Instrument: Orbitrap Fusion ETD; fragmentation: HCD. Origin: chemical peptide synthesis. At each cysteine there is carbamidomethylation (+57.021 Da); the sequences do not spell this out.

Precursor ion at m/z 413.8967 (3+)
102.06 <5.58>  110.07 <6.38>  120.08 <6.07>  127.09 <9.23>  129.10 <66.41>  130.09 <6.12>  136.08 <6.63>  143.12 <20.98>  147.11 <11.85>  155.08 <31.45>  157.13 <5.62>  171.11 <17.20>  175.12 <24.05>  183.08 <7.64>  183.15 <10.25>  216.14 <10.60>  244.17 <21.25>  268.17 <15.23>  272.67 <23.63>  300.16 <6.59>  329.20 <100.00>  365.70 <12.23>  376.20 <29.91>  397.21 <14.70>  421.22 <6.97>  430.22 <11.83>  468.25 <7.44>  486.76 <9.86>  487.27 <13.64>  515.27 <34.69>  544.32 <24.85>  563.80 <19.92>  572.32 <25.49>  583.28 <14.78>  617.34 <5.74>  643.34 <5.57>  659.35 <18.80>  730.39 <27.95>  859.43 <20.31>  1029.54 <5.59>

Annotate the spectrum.
102.06: Imm-E
127.09: int PG-CO
143.12: int GL-CO
155.08: int PG
171.11: int GL
175.12: y1
183.15: a2
216.14: int SK
268.17: b3
272.67: y5++
300.16: int GLE
329.20: y3
365.70: y7++
376.20: y11+++
397.21: int PGLE
421.22: y8-H2O++
430.22: y8++
468.25: int PGLEA
486.76: y9++
515.27: y10++
544.32: y5
563.80: y11++
583.28: int PGLEAD
659.35: y6
730.39: y7
859.43: y8
1029.54: y10

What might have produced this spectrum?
{"LPGLEADSKPGR": "99%"}